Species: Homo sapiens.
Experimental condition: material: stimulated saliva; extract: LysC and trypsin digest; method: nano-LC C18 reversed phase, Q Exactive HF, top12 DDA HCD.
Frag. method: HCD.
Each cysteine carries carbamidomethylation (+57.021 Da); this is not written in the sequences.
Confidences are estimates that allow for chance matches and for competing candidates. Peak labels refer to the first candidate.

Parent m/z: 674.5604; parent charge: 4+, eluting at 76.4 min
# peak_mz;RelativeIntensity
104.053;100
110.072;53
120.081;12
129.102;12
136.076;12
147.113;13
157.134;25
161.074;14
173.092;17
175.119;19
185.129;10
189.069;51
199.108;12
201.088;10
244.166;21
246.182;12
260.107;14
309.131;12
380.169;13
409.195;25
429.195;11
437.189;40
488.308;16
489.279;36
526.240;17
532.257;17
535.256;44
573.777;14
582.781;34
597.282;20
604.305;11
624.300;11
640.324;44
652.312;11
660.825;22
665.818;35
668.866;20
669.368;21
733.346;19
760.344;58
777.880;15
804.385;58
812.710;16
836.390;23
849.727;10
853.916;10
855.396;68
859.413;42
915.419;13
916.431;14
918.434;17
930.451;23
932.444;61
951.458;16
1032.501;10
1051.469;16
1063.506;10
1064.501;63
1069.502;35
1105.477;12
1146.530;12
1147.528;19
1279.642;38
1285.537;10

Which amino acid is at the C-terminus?
R (arginine).

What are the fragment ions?
175.119  y1
489.279  y4
604.305  y5
733.346  y6
804.385  y7
932.444  y8
1069.502  y9
535.256  y9²⁺
1279.642  y11
640.324  y11²⁺
777.880  y14²⁺
951.458  y17²⁺
1064.501  y19²⁺
812.710  y23³⁺
836.390  y24³⁺
855.396  y25³⁺
189.069  b2
260.107  b3
915.419  y8-NH3
161.074  a2
173.092  internal-EA-CO
199.108  internal-TP
201.088  internal-EA
309.131  internal-GGGH
104.053  M immonium
110.072  H immonium
120.081  F immonium

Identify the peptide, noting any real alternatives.
MGAGGGHPEAFESSTPLHQAEDSQVR 0.99